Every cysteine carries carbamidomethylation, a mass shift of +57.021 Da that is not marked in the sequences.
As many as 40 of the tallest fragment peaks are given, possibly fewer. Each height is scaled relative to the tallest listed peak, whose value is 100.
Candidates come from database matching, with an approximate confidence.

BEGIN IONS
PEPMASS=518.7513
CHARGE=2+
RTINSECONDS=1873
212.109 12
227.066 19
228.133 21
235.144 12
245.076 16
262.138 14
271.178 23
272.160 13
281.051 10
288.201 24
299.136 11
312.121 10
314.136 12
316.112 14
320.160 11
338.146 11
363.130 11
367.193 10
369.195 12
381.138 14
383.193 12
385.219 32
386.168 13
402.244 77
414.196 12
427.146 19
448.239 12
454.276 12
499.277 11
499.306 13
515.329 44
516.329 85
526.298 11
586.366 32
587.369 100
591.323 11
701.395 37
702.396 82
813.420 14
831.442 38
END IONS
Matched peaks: 262.14 y2+, 448.24 y4+, 314.14 b3+
Peptide call: DPTQFSVDK
Confidence in the match: probable
Modified residues: none | Chemical formula: C45H69N11O17 | Theoretical neutral mass: 1035.4873 Da | Precursor error: +0.7 ppm | Cleavages seen: 3 of 8

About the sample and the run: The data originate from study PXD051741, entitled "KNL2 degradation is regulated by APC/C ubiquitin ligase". The sample was prepared from Arabidopsis thaliana. Experimental condition: extract: IgG bead affinity purification, in-gel tryptic digest. Proteins were subjected to digestion with trypsin. Spectra were acquired on maXis.